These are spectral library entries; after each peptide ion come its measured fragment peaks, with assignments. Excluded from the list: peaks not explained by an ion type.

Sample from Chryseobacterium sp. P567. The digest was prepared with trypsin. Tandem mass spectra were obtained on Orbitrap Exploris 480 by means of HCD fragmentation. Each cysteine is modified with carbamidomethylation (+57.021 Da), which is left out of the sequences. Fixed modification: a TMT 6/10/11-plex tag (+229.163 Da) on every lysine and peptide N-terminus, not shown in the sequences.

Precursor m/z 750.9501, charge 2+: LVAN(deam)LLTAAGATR
873.5131[100](y9) 230.1699[84](whole tag) 628.3860[69](b4) 343.2539[48](b1) 1059.5780[34](y11) 988.5405[33](y10)
442.3224[31](b2) 1158.6467[28](y12) 315.2591[23](a1) 175.1187[20](y1) 513.3592[18](b3) 741.4700[18](b5)
760.4308[11](y8) 741.9456[10](parent-H2O 2+) 854.5543[9](b6) 414.3275[7](a2) 259.1396[7](y2-NH3) 647.3486[6](y7)
955.5992[5](b7) 971.5136[5](y10-NH3) 1026.6368[5](b8) 158.0922[4](y1-NH3) 1097.6796[4](b9) 970.5300[4](y10-H2O)
1154.7041[4](b10) 546.2983[4](y6) 387.1984[3](y4-NH3) 1225.7379[3](b11)
Probability correct: 99%

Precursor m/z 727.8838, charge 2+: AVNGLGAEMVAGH
156.0767[100](y1) 941.5245[71](b8) 213.0981[59](y2) 1072.5642[48](b9) 110.0711[47](imm(H)) 284.1352[36](y3)
684.4236[26](b5) 741.4449[26](b6) 1171.6333[23](b10) 812.4810[23](b7) 571.3398[15](b4) 1242.6710[15](b11)
1299.6913[12](b12) 230.1700[12](whole tag) 301.2073[11](b1) 400.2756[11](b2) 195.0875[11](y2-H2O) 514.3181[10](b3)
383.2040[8](y4) 656.4288[8](a5) 913.5289[7](a8) 1044.5701[7](a9) 1143.6379[5](a10) 273.2123[5](a1)
784.4868[5](a7) 258.1082[5](internal-GAE) 924.4996[4](b8-NH3) 514.2441[3](y5) 372.2809[3](a2) 266.1247[3](y3-H2O)
201.0869[3](internal-AE) 1055.5411[3](b9-NH3) 771.3417[2](y8) 1154.6013[2](b10-NH3) 1225.6454[2](b11-NH3) 1214.6815[1](a11)
724.4170[1](b6-NH3) 1054.5553[1](b9-H2O) 1153.6244[1](b10-H2O) 261.0906[1](internal-EM) 795.4557[1](b7-NH3)
Probability correct: 99%

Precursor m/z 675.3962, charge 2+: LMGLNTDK
230.1700[100](whole tag) 376.2756[72](y1) 343.2541[51](b1) 1007.5380[43](y7) 974.5164[39](b7) 876.4975[31](y6)
474.2949[25](b2) 315.2592[25](a1) 706.3924[22](y4) 531.3163[19](b3) 644.4000[16](b4) 758.4418[15](b5)
666.8840[13](parent-NH3 2+) 592.3500[13](y3) 491.3023[11](y2) 616.4044[10](a4) 819.4751[9](y5) 859.4865[9](b6)
666.3912[9](parent-H2O 2+) 446.2990[5](a2) 689.3648[4](y4-NH3) 730.4495[3](a5) 831.4951[2](a6) 957.4935[2](b7-NH3)
990.5135[2](y7-NH3) 956.5070[1](b7-H2O)
Probability correct: 99%

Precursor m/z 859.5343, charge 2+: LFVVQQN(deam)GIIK
230.1700[100](whole tag) 490.3226[70](b2) 376.2756[66](y1) 589.3907[64](b3) 343.2541[62](b1) 659.4648[59](y4)
489.3598[41](y2) 688.4588[38](b4) 315.2592[31](a1) 1060.6052[25](b7 13C) 1130.6798[25](y8 13C) 1031.6106[21](a7)
1059.6028[20](b7) 1030.6079[19](y7) 1129.6769[18](y8) 816.5176[18](b5) 774.4909[17](y5) 561.3956[14](a3)
902.5493[14](y6) 462.3274[11](a2) 851.0288[10](parent-NH3 2+) 120.0806[9](imm(F)) 1013.5872[9](y7-NH3) 1116.6257[9](b8)
944.5747[8](b6) 602.4435[6](y3) 1228.7474[6](y9) 1375.8147[6](y10) 885.5305[5](y6-NH3) 788.5247[4](a5)
1342.7937[4](b10) 247.1441[3](internal-FV) 219.1489[3](internal-FV-CO) 228.1341[3](internal-VQ)
Probability correct: 99%